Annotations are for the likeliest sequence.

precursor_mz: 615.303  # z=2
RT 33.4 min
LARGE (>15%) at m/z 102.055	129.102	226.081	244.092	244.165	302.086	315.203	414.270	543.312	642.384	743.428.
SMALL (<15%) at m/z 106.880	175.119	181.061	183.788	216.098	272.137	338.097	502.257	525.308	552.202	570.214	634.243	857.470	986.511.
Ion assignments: 244.17 = y(2); 315.20 = y(3); 414.27 = y(4); 543.31 = y(5); 642.38 = y(6); 743.43 = y(7); 857.47 = y(8); 986.51 = y(9); 244.09 = b(2); 129.10 = y(1)-H2O; 226.08 = b(2)-H2O; 570.21 = b(5)-H2O; 102.06 = a(1); 216.10 = a(2)
Assignment: ENENTVEVAPK - very high
Explained intensity: 72%; Cleavages seen: 8 of 10; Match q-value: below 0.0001; Protein's organism: Liquorilactobacillus hordei; Precursor neutral mass: 1228.591 Da; Order taken from the database: E1-N2, P10-K11

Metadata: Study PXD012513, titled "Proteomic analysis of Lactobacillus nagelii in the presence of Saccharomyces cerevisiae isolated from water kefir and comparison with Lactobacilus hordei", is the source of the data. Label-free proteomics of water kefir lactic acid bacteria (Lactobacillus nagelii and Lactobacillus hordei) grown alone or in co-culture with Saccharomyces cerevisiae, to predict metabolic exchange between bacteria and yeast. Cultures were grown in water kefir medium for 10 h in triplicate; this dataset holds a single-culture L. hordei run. Recorded for this sample: organism: Liquorilactobacillus hordei; strain: TMW 1.1822; material: whole culture cells; treatment: none (single culture); time: 10 hour; medium: water kefir medium. The proteins had been digested by trypsin. Instrument and fragmentation method: Q Exactive HF, HCD.